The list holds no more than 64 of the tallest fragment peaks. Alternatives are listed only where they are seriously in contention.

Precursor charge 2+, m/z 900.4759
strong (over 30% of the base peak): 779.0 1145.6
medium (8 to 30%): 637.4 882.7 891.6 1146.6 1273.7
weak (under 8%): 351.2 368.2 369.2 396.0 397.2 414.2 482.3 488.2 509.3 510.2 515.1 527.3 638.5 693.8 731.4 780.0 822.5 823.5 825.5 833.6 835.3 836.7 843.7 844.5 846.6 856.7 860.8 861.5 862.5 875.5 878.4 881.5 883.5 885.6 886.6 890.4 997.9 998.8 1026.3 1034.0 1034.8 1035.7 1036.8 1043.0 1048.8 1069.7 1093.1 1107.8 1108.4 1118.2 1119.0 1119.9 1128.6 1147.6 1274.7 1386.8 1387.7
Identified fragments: b4-NH3+ at 397.2, b4+ at 414.2, y4+ at 488.2, b5-H2O+ at 509.3, b5-NH3+ at 510.2, b5+ at 527.3, b6-H2O+ or y11++ at 637.4, y7+ at 731.4, y14++ at 779.0, y8-H2O+ at 844.5, y8+ at 862.5, precursor-H2O++ at 891.6, b9+ at 1069.7, y10-NH3+ at 1128.6, y10+ at 1145.6, y10+ iso1 at 1146.6, y11+ at 1273.7, y11+ iso1 at 1274.7, y12+ at 1386.8, y12+ iso1 at 1387.7
First choice: QDGIIKPWMGGEISLR 99%
Calculated monoisotopic mass: 1798.9400 Da; Precursor mass error: -1.5 ppm; Explained intensity: 66%; Bonds covered: 7 of 15; Source protein: Bifunctional ligase/repressor BirA (birA, P06709); Protein positions: 302-317; Species: Escherichia coli; Precursor neutral mass: 1798.937 Da; Peptide ends: one end was not made by the enzyme

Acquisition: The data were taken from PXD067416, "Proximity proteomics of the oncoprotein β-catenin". The sample was obtained from Homo sapiens. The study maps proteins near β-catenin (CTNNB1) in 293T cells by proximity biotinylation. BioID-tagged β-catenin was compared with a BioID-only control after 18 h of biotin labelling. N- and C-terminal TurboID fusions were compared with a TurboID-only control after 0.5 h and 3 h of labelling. The sample: strain: HEK293T; material: cells, streptavidin pull-down of biotinylated proteins; treatment: biotin; dose: 50 µM biotin; time: 18 h biotin labelling; medium: DMEM with 10% fetal bovine serum. Digestion protease: trypsin. Mass spectrometer LTQ Orbitrap Velos, fragmentation CID. Expect fragment mass errors of up to 0.5 m/z.